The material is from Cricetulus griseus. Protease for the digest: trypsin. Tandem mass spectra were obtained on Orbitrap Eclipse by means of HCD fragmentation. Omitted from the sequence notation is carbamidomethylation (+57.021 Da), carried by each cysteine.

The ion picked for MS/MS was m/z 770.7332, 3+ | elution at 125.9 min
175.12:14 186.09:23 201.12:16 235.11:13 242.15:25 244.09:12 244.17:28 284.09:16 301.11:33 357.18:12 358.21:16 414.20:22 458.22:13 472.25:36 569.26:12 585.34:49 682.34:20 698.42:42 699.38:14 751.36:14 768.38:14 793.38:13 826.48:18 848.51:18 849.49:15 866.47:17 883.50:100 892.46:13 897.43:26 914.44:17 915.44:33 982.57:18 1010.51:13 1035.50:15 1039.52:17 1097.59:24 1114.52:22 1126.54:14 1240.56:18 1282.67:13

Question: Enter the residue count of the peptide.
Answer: Its length is 21 residues.

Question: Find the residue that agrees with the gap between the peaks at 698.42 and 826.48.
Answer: It works out to 128.06, which fits glutamine (Q) (residue mass 128.06).

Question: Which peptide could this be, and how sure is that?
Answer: QTLDQLSEIGQDVGQLLNNPK
Match confidence: high

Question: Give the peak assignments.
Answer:
mz,ion
186.09,int GQ
201.12,int LS
242.15,int QL
244.09,int DQ
244.17,y2
301.11,int GQD
357.18,int LDQ
358.21,y3
414.20,int IGQD
458.22,b4
472.25,y4
569.26,b5-NH3
585.34,y5
682.34,b6-NH3
698.42,y6
699.38,b6
768.38,b7-H2O
826.48,y7
866.47,y8-NH3
883.50,y8
897.43,b8-H2O
915.44,b8
982.57,y9
1010.51,b9-H2O
1097.59,y10
1282.67,y12